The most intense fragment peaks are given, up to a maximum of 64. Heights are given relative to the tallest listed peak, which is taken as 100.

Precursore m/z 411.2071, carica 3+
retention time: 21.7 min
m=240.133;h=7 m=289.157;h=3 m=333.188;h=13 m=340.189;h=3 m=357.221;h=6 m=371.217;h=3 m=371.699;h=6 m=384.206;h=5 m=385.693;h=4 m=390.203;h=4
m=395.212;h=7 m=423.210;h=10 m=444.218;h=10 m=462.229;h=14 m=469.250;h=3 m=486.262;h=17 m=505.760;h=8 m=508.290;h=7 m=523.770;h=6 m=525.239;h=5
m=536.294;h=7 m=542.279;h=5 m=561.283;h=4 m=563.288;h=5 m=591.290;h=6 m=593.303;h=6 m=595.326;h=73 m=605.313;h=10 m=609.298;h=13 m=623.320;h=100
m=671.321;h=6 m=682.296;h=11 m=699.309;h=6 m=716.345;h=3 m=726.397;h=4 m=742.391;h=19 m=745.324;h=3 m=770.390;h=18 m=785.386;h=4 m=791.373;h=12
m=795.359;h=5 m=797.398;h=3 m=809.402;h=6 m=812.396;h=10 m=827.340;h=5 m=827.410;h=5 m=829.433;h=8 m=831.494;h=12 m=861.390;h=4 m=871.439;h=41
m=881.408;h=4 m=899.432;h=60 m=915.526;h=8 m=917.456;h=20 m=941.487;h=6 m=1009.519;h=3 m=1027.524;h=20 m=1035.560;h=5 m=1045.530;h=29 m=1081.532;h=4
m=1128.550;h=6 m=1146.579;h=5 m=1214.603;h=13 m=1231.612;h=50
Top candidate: SLREHFEKW
P(correct): 99%
Modified residues: none
Molecular formula: C57H82N16O15
Cleavages seen: 6 of 8
Protein's organism: Homo sapiens
Stretches of unproven order: S1-R3
Matched peaks: 623.320 = b5, 595.326 = a5, 899.432 = b7, 1231.612 = precursor, 871.439 = a7, 1027.524 = b8, 742.391 = a6, 770.390 = b6, 486.262 = b4, 462.229 = y3, 609.298 = y4, 333.188 = y2, 605.313 = b5-H2O, 423.210 = internal REH, 444.218 = y3-H2O, 505.760 = b8-NH3 2+, 536.294 = internal LREH, 591.290 = y4-H2O, 357.221 = b3, 385.693 = b6 2+, 881.408 = b7-H2O, 340.189 = b3-NH3, 1009.519 = b8-H2O

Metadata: Sample source (organism): Homo sapiens. Sample conditions: material: pleural effusion cells; clinical group: epithelioid malignant pleural mesothelioma; extract: HLA class I peptides (W6/32 immunoprecipitation). Protease: none. Recorded on Bruker Daltonics timsTOF series.